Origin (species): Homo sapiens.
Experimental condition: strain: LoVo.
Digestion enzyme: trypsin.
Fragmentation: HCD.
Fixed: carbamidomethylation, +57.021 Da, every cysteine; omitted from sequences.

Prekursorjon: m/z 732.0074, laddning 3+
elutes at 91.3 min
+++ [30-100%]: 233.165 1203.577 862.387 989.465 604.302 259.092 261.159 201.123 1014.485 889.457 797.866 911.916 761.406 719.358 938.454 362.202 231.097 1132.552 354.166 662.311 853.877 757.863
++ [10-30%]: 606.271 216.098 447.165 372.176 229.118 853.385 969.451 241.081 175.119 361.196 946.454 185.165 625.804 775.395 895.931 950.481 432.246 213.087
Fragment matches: y(3) +SQK 362.202, y(5) +ED 606.271, y(6) +L 719.358, y(8) +GI 889.457, y(14)(2+) 797.866, y(15)(2+) +E 862.387, y(16)(2+) +V 911.916, b(2) +EE 259.092, b(3) +L 372.176, y(15)-H2O(2+) 853.385, y(15)-NH3(2+) 853.877, b(2)-H2O 241.081, b(3)-H2O 354.166, a(2) 231.097
Ranked matches: {"EELVEMCNGKN[Deamidated]GILEDSQK": 0.60, "EELVEMCN[Deamidated]GKNGILEDSQK": 0.30}
Source protein: Zinc finger CCCH domain-containing protein 13 (ZC3H13, Q5T200); Protein positions: 1040-1058; Organism: Homo sapiens; Observed mass: 2193.000 Da